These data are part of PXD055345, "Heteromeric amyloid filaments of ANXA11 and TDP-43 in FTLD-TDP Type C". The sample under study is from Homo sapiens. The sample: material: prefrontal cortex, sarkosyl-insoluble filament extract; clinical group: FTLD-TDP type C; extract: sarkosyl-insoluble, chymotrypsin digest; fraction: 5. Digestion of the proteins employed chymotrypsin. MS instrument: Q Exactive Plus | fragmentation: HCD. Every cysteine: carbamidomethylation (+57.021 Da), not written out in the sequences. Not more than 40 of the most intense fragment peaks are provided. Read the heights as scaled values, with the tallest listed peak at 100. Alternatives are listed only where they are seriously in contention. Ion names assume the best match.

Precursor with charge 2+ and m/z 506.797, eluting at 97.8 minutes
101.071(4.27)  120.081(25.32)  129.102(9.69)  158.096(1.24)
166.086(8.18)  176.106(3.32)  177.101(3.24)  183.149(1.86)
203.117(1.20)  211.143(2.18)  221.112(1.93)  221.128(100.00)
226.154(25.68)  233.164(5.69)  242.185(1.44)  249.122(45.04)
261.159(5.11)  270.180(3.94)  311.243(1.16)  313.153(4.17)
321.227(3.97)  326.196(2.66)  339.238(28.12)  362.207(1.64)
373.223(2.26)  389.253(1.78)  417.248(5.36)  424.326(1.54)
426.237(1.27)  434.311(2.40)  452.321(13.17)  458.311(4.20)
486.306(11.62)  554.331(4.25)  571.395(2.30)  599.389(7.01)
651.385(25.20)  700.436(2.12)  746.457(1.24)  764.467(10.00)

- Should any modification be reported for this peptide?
  No, none to report.

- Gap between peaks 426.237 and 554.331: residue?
  For a gap of 128.094, the match is lysine (K), with residue mass 128.095.

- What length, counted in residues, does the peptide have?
  8 amino acid residues.

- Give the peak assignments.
  y1 +F at 166.09 | y2 +F at 313.15 | y3 +I at 426.24 | y4 +K at 554.33 | y5 +P at 651.39 | y5^2+ at 326.20 | y6 +L at 764.47 | b2 +TF at 249.12 | b3 +L at 362.21 | b6 +PKI at 700.44 | a2 at 221.13 | internal LP-CO at 183.15 | internal LP at 211.14 | internal PK at 226.15 | internal FL-CO at 233.16 | internal KI at 242.19 | internal FL at 261.16 | internal LPK at 339.24 | internal KIF at 389.25 | internal LPKI at 452.32 | internal FLPK at 486.31 | imm. F at 120.08

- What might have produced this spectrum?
  TFLPKIFF
P(correct): 99%

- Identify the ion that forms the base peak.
  Peak m/z 221.128 -> a2: the first 2 residues (TF), charge 1+, minus CO.

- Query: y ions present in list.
  y1, y2, y3, y4, y5 and y6.

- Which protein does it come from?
  2',3'-cyclic-nucleotide 3'-phosphodiesterase (CNP, P09543), residues 11 to 18.